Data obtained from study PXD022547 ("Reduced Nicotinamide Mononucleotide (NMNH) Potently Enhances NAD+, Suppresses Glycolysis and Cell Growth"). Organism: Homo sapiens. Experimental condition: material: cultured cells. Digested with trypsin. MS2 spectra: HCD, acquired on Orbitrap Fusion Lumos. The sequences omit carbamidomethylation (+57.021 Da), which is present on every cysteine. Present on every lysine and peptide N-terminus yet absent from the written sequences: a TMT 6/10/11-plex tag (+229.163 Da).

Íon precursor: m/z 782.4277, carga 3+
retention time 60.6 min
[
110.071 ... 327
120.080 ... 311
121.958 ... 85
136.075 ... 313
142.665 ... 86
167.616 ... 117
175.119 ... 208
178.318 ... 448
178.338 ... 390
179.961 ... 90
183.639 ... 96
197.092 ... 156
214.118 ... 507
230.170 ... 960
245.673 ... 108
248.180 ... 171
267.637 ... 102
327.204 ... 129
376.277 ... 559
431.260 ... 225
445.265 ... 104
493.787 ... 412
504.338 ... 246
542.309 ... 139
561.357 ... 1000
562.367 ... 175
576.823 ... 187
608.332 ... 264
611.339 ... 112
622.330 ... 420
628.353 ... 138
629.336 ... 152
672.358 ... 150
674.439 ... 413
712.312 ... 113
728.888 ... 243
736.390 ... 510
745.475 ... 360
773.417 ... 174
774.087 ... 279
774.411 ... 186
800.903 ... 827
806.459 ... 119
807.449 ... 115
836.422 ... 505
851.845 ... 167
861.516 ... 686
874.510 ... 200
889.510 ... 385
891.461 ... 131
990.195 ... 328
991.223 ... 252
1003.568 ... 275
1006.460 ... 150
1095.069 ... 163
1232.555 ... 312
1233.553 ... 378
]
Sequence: GRPYSVPPCVEEALGQK (confidence 99%)
PTMs: only the fixed ones; Formula: C98[13C]8H171N25[15N]2O30S; Calculated monoisotopic mass: 2344.2615 Da; Precursor error: -0.1 ppm; Explained intensity: 54%; Cleavages seen: 11 of 16; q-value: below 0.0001; Protein: Condensin-2 complex subunit H2 (NCAPH2, Q6IBW4); Species: Homo sapiens
Peak labels:
imm. Y: 136.075
intact tag: 230.170
y1: 376.277
b6++: 445.265
b7++: 493.787
y2: 504.338
b8++: 542.309
y3: 561.357
b9++: 622.330
y4: 674.439
y11++: 728.888
b11++: 736.390
y5: 745.475
b5-NH3: 773.417
b12++: 800.903
b13++: 836.422
a6: 861.516
y6: 874.510
b6: 889.510
y7: 1003.568